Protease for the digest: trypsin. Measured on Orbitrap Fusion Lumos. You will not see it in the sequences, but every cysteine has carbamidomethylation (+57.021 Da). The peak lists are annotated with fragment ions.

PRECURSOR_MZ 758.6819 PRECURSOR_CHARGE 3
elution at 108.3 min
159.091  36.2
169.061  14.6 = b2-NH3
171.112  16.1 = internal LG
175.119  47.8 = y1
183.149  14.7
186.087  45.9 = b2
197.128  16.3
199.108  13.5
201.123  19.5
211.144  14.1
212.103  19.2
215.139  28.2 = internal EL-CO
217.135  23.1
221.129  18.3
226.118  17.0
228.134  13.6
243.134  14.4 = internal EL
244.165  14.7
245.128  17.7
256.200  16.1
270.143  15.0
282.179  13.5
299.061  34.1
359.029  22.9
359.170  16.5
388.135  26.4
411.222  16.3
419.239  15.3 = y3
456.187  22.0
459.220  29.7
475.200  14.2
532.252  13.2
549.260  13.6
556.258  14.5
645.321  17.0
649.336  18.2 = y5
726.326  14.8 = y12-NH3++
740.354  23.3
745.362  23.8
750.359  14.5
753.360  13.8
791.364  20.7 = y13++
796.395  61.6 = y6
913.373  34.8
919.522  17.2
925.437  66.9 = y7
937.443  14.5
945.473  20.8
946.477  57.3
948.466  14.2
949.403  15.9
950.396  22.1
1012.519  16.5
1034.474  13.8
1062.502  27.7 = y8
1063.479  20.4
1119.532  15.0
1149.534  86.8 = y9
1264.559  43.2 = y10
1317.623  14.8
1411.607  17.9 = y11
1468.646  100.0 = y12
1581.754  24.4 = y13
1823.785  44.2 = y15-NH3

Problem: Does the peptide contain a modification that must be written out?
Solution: No, none.

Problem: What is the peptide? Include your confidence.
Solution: ANFTQMLGFDSHEFTELMR
How sure: confident, 99%
Next best: none